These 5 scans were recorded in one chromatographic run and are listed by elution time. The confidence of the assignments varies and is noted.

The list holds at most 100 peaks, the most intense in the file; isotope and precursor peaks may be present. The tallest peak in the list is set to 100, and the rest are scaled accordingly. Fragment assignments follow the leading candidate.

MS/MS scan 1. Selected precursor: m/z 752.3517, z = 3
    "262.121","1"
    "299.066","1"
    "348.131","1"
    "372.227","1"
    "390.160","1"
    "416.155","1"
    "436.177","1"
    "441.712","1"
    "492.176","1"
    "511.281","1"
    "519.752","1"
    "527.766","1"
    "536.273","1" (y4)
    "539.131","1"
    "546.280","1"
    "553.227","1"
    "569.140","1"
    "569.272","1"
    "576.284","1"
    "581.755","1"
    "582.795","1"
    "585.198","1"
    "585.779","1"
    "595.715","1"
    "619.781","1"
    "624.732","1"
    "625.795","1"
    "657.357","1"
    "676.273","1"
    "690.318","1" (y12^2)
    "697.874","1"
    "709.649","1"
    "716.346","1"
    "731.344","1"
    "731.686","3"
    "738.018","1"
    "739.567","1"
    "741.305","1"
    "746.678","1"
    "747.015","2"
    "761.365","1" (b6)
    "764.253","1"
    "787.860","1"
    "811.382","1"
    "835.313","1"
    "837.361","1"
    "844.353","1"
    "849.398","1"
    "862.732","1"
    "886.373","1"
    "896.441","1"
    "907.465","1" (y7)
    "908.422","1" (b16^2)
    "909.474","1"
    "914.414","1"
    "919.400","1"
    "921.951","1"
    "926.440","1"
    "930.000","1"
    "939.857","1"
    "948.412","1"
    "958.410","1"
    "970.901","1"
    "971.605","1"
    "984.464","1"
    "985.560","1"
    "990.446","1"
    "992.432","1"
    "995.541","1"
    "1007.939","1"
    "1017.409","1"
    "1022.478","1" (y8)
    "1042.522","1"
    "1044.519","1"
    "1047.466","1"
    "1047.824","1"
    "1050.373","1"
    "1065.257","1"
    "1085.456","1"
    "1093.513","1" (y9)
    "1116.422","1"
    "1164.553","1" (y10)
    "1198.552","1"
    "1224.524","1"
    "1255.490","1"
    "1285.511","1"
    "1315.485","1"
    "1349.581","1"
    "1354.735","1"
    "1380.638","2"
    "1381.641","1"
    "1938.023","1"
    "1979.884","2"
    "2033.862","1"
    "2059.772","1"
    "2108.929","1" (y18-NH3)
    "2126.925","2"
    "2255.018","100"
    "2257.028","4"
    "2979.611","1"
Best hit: KLGEM[+15.9949]WNNTAADDKQPYEK at M+1
Estimated confidence: very low
Lower-ranked matches: KLGEM[+15.9949]WNN[+0.9840]TAADDKQPYEK [very low]; KLGEMW[+15.9949]NN[+0.9840]TAADDKQPYEK [very low]
Measured neutral mass: 2254.033 Da (M+1 peak)

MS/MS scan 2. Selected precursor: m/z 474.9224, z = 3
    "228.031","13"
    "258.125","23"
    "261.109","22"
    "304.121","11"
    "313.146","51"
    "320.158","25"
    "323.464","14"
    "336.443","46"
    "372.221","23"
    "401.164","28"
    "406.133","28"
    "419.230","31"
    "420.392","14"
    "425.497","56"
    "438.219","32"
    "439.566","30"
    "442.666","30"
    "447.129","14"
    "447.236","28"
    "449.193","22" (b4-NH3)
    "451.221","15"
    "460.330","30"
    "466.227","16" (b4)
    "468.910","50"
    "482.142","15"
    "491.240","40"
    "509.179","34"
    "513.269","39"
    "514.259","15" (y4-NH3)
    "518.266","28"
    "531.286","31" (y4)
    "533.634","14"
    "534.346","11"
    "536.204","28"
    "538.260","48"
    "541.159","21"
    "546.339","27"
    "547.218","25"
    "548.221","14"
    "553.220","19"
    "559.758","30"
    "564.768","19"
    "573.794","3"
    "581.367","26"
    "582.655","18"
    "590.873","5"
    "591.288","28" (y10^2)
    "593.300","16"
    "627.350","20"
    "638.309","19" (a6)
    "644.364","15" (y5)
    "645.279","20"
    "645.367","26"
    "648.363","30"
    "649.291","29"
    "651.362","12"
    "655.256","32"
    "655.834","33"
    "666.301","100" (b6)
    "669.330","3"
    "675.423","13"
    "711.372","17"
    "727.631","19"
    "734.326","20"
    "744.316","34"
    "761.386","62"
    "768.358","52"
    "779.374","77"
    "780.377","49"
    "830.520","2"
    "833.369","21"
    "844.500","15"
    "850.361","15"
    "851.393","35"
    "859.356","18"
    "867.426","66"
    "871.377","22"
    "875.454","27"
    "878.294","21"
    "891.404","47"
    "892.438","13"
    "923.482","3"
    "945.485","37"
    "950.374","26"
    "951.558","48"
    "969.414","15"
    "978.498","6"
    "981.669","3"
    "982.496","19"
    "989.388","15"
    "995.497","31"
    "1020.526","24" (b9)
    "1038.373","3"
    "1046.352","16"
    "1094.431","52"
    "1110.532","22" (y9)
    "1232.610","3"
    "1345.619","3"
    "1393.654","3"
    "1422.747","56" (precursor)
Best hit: LKAEAELLQQQK and an aluminium ion in place of three protons (+23.958 Da), position not fixed by the fragments
Estimated confidence: low
Measured neutral mass: 1421.745 Da

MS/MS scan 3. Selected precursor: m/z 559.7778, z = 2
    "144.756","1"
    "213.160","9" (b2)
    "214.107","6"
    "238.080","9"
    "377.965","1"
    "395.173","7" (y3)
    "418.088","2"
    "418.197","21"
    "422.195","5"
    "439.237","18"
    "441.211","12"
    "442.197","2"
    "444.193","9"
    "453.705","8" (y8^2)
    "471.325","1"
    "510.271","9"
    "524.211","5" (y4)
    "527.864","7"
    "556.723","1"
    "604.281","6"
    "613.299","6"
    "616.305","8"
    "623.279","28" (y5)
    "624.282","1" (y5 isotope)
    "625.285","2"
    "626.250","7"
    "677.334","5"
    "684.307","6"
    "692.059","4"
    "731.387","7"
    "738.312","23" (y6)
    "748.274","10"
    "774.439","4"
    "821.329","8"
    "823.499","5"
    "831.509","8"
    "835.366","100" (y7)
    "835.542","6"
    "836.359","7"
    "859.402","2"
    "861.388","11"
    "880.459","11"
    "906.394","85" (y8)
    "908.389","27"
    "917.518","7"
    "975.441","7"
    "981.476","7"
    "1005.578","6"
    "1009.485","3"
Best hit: LVAPDVEGM[+31.9898]R
Estimated confidence: fairly high
PTMs: dioxidation on M9; Monoisotopic mass: 1117.5438 Da; Mass error: -2.4 ppm; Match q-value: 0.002; Protein: Zinc finger protein 185 (ZNF185, O15231); Measured neutral mass: 1117.541 Da

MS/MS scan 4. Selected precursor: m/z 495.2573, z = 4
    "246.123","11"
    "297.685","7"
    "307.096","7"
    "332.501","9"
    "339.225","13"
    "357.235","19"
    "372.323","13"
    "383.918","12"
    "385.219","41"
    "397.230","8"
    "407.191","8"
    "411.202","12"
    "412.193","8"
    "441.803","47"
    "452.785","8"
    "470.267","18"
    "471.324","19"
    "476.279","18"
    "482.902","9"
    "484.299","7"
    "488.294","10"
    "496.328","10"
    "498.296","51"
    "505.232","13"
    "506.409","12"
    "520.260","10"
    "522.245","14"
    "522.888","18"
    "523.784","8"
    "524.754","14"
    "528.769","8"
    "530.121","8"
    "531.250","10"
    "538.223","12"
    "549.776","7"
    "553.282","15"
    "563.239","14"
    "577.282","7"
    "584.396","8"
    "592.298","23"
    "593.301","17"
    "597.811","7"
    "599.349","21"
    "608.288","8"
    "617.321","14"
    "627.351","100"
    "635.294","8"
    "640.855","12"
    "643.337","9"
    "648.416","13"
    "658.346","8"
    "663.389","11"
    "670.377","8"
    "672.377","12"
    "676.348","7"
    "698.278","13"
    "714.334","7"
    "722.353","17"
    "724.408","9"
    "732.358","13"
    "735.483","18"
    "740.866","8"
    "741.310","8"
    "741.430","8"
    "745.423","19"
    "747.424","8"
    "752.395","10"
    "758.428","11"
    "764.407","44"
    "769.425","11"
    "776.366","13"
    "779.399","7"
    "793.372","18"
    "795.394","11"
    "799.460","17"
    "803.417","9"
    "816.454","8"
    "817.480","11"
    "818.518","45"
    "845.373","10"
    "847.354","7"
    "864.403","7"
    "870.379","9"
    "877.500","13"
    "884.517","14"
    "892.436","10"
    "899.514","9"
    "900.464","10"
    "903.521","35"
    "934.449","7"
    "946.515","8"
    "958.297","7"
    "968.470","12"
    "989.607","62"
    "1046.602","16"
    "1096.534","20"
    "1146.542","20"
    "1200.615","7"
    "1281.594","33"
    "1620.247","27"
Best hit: no confident match
Measured neutral mass: 1977.000 Da

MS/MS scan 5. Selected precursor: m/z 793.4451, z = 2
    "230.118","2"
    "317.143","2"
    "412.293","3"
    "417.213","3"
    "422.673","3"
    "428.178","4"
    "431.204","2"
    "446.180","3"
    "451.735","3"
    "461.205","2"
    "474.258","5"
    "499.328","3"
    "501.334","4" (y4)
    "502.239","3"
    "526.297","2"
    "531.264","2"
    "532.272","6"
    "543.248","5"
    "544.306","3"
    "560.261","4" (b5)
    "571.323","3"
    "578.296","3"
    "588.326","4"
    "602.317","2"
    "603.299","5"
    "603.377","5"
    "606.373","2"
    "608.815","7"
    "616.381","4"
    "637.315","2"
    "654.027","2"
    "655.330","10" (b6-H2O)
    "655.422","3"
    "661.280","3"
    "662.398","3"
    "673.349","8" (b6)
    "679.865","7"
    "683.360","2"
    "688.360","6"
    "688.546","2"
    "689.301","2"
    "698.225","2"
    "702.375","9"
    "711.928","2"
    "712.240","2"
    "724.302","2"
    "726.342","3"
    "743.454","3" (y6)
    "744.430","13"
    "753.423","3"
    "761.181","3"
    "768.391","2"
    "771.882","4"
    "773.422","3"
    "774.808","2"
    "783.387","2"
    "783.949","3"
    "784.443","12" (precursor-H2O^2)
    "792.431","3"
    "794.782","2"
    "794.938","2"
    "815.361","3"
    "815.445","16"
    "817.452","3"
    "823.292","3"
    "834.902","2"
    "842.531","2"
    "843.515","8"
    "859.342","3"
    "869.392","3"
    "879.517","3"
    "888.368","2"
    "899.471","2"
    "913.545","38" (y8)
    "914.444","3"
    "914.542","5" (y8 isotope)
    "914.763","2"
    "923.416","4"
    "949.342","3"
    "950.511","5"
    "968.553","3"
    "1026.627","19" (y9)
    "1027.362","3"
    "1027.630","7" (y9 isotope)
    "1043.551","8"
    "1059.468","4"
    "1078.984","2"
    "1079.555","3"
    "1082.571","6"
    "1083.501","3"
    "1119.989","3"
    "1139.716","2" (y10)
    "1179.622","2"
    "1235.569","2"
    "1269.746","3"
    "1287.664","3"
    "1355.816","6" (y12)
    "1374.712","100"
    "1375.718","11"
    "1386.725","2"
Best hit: Q[+0.9840]TSEILAVQNLLQK
Estimated confidence: very low
Measured neutral mass: 1584.876 Da

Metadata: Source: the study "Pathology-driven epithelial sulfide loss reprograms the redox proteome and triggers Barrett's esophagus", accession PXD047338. The sample was taken from Homo sapiens. Biopsies lysed in HEN buffer with NBF-Cl; persulfidated proteins enriched (dimedone-based switch) or total proteome after methanol/chloroform precipitation; trypsin digestion, HLB desalting; nanoLC C18 gradient, timsTOF Pro 2 PASEF DDA; PEAKS Online. Sample conditions: material: esophageal biopsy. enzyme=trypsin. Instrument = timsTOF Pro 2.